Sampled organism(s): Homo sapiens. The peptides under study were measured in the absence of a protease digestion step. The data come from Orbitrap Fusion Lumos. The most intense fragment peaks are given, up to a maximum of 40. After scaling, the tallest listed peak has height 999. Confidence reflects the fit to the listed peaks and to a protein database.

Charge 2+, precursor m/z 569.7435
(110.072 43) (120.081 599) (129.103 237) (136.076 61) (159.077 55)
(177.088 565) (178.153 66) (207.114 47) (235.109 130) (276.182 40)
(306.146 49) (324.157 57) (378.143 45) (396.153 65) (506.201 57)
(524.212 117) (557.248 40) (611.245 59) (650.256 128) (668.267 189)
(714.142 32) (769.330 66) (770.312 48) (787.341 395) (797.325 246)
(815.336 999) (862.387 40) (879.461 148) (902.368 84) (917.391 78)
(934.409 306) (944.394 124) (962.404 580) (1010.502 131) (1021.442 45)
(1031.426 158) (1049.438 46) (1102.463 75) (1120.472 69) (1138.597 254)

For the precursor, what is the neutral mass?
1137.472 Da. Working: subtract the proton mass 1.00728 from the m/z, then multiply by 2.

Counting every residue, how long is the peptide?
The peptide has 10 residues.

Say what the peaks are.
- y2, 177.088
- y3, 324.157
- b3, 396.153
- b4, 524.212
- b5, 611.245
- b6, 668.267
- b7, 815.336
- b8, 962.404
- b9, 1049.438
- y2-H2O, 159.077
- y3-H2O, 306.146
- y8-H2O, 862.387
- b3-H2O, 378.143
- b4-H2O, 506.201
- b6-H2O, 650.256
- b7-H2O, 797.325
- b8-H2O, 944.394
- b9-H2O, 1031.426
- a7, 787.341
- a8, 934.409
- a9, 1021.442
- internal FS-CO, 207.114
- internal FS, 235.109
- imm. H, 110.072
- imm. F, 120.081

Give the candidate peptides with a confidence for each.
1. EEHQSGFFSA (prob. 99%)

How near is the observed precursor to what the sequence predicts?
Theoretical m/z 569.7436; mass error -0.2 ppm.

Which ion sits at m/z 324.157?
Peak at m/z 324.157, assigned y3: the last 3 residues (FSA), charge 1+.

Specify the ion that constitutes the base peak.
Peak at m/z 815.336, assigned b7: the first 7 residues (EEHQSGF), charge 1+.